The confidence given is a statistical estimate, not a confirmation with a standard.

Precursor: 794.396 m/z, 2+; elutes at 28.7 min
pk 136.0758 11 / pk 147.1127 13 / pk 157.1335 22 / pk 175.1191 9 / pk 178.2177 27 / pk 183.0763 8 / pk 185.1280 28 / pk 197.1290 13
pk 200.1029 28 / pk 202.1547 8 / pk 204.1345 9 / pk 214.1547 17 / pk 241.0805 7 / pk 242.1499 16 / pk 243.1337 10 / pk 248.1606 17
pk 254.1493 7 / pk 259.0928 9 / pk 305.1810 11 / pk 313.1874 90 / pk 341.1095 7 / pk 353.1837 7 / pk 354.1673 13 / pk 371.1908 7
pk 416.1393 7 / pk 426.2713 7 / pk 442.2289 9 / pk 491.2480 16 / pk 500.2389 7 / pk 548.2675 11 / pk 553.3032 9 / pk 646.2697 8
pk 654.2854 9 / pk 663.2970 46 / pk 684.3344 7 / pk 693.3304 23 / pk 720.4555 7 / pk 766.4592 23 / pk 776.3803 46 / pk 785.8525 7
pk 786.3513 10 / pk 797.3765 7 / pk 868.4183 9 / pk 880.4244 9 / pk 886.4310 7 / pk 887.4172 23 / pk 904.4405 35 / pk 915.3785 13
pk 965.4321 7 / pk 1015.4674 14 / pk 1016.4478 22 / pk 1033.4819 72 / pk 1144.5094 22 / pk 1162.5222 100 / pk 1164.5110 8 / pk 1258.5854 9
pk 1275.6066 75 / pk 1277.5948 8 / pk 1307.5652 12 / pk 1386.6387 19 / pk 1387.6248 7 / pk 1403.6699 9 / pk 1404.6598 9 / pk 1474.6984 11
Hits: {"IAQLEEQLD(cam)NETK": "50%", "IAQLEEQLDNE(cam)TK": "20%"}
Precursor neutral mass: 1586.777 Da
Assignments for the first candidate: [(1162.5222, "y9"), (313.1874, "b3"), (1275.6066, "y10"), (1033.4819, "y8"), (776.3803, "y6"), (663.2970, "y5"), (904.4405, "y7"), (185.1280, "b2"), (200.1029, "internal AQ"), (693.3304, "y11-H2O++"), (887.4172, "y7-NH3"), (1016.4478, "y8-NH3"), (1144.5094, "y9-H2O"), (157.1335, "a2"), (1386.6387, "y11-NH3"), (248.1606, "y2"), (214.1547, "internal QL-CO"), (491.2480, "y4"), (242.1499, "internal QL"), (1015.4674, "y8-H2O"), (147.1127, "y1"), (1474.6984, "y12"), (243.1337, "internal LE"), (259.0928, "internal EE"), (442.2289, "internal AQLE"), (1258.5854, "y10-NH3"), (1403.6699, "y11"), (646.2697, "y5-NH3"), (241.0805, "internal EE-H2O"), (426.2713, "b4"), (353.1837, "internal QLE-H2O"), (886.4310, "y7-H2O"), (500.2389, "internal QLEE"), (371.1908, "internal QLE"), (416.1393, "internal D(cam)NE")]

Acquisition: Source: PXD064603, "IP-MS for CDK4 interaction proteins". The sample material stems from Homo sapiens. Recorded for this sample: strain: HEK-293T; material: cells; genotype: Flag-CDK4 overexpression; treatment: anti-Flag immunoprecipitation; time: 48 h after transfection; extract: Flag M2-agarose pull-down, SDS-PAGE. The proteins had been digested by trypsin. The peptide ions were fragmented by HCD; the mass spectrometer was Orbitrap Fusion Lumos.